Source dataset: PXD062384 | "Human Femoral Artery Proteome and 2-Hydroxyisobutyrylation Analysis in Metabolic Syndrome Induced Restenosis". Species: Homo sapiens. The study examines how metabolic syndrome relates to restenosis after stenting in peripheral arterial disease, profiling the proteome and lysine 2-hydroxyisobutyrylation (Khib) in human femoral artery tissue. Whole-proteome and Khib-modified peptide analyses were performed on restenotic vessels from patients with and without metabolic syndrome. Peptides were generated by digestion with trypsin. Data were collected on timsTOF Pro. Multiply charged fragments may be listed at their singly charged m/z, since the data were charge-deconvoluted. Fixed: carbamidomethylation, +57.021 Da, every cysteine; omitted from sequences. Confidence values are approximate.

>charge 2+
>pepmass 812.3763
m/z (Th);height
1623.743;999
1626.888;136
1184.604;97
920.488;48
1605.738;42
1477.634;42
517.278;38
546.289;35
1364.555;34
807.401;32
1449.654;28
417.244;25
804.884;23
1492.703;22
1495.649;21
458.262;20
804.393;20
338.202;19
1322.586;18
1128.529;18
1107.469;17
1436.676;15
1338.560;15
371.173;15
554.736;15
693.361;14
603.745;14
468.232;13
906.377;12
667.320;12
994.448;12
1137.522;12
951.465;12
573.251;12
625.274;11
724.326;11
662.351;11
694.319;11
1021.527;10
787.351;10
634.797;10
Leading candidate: unassigned
Observed mass: 1622.738 Da